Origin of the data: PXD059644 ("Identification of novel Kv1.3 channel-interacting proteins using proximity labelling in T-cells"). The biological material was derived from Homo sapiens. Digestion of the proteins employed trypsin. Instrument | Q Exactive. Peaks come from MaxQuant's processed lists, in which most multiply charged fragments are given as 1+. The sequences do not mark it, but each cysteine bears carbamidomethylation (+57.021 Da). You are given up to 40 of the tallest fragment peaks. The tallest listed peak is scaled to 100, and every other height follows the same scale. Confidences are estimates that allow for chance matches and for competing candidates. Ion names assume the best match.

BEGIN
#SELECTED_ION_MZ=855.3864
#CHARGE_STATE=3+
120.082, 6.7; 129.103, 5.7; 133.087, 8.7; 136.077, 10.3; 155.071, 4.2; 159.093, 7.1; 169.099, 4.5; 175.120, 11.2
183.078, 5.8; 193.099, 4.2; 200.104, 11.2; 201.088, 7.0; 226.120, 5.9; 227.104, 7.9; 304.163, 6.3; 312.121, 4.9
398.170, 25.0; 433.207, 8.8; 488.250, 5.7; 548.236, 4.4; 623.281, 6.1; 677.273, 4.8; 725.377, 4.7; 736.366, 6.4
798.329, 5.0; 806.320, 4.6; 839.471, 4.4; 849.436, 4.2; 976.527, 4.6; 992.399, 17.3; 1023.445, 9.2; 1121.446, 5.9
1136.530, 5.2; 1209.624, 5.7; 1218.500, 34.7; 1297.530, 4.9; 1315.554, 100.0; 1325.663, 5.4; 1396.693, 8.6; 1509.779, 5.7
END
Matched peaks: y1 +R at 175.120, y2 +E at 304.163, y3 +E at 433.207, y4 +D at 548.236, y5 +E at 677.273, y6 +E at 806.320, y7 +W at 992.399, y8 +E at 1121.446, y9 +P at 1218.500, y10 +P at 1315.554, b2 +EA at 201.088, b9 at 798.329, b12 +PAG at 1023.445, b13 +L at 1136.530, b2-H2O at 183.078, b3-H2O at 312.121, int. AP at 169.099, int. PAG at 226.120, int. PE at 227.104, int. PAGGD at 398.170, W immonium at 159.093
Top hit: EAEAPAGGDPAGLLPPEWEEDEER
ID confidence: confident, 99%
PTMs: none | Chemical formula: C110H162N28O43 | Theoretical neutral mass: 2563.1351 Da | Backbone bonds with an ion: 14 of 23 | From protein: Charged multivesicular body protein 7 (CHMP7, Q8WUX9) | Residues: 7-30 | Order not shown by the fragments: E1-A2, E3-D9, P10-G12